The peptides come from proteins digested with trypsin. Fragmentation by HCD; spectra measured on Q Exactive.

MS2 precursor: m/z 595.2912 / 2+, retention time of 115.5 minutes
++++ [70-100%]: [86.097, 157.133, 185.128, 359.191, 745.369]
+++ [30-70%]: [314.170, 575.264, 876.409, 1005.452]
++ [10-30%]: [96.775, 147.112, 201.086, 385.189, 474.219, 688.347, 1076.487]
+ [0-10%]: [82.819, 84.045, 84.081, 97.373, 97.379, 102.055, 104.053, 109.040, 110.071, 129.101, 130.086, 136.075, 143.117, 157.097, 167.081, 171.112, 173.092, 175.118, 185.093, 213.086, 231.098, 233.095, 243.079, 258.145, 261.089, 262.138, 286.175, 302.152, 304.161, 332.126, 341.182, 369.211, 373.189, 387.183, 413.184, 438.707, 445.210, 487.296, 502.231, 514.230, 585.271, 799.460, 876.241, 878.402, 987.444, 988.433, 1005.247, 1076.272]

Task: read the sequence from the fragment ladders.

The neutral mass of the precursor (m/z 595.2912, 2+) is 1188.568 Da.

The y series goes from the C-terminus, and its starting value is water plus a proton (19.018):
y1 147.112: +128.094 = K
y2 262.138: +115.026 = D
y3 359.191: +97.053 = P
y4 474.219: +115.028 = D
y5 575.264: +101.045 = T
y6 688.347: +113.083 = L/I
y7 745.369: +57.022 = G
y8 876.409: +131.040 = M
y9 1005.452: +129.043 = E
y10 1076.487: +71.035 = A
Gap from the last y ion to MH+: 113.09 = L/I

b ions read from the N-terminal end; the starting point is a proton (1.007):
b2 185.128: +184.121 = a gap, perhaps A + L/I
b3 314.170: +129.042 = E
b4 445.210: +131.040 = M
b5 502.231: +57.021 = G

The spectrum matches LAEMGITDPDK, whose calculated mass is 1188.570 Da. The mass differences alone cannot distinguish L from I.

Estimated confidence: near certain
Peak annotations: {"imm E-18": 84.05, "imm K-17": 84.08, "imm L/I": 86.10, "imm E": 102.06, "imm M": 104.05, "y1-18": 129.10, "y1-17": 130.09, "GI-28 internal": 143.12, "y1": 147.11, "a2": 157.13, "GI internal": 171.11, "AE-28 internal": 173.09, "DP-28 internal": 185.09, "b2": 185.13, "AE internal": 201.09, "DP internal": 213.09, "EM-28 internal": 233.10, "EM-18 internal": 243.08, "EM internal": 261.09, "y2": 262.14, "a3": 286.18, "MGI internal": 302.15, "b3": 314.17, "AEM internal": 332.13, "y3-18": 341.18, "y3": 359.19, "y7^2": 373.19, "GITD internal": 387.18, "y8^2": 438.71, "b4": 445.21, "y4": 474.22, "b5": 502.23, "y5": 575.26, "y6": 688.35, "y7": 745.37, "y8": 876.41, "y9-18": 987.44, "y9-17": 988.43, "y9": 1005.45, "y10": 1076.49}